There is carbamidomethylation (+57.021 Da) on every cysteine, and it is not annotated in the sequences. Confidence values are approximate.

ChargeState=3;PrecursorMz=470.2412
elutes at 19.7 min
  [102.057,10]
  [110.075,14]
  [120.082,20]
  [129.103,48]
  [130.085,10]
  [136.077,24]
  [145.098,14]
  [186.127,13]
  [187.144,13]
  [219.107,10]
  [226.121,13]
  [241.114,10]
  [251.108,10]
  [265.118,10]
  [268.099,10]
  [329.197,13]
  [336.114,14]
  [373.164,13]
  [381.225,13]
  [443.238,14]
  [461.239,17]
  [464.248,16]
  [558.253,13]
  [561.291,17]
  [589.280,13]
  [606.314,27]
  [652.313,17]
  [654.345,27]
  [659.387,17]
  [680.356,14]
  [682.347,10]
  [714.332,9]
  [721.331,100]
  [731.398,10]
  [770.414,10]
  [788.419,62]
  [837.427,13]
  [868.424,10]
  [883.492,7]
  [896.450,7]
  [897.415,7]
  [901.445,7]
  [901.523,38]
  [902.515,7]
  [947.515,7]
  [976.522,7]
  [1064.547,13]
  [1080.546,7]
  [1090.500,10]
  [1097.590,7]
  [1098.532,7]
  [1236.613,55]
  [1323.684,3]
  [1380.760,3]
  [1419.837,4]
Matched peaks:
659.39: y5+
788.42: y6+
901.52: y7+
561.29: y9++
1236.61: y10+
654.35: y11++
129.10: y1-H2O+
130.09: y1-NH3+
373.16: y3-NH3+
770.41: y6-H2O+
883.49: y7-H2O+
145.10: a2+
136.08: immonium Y
Top hit: TADGYIELRNEK (99%)
Modifications: none
Calculated monoisotopic mass: 1407.6994 Da
Explained intensity: 38%

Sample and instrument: The analysed material came from Cyprinus carpio. The peptides result from digestion with trypsin. The instrument in this experiment was TripleTOF 5600.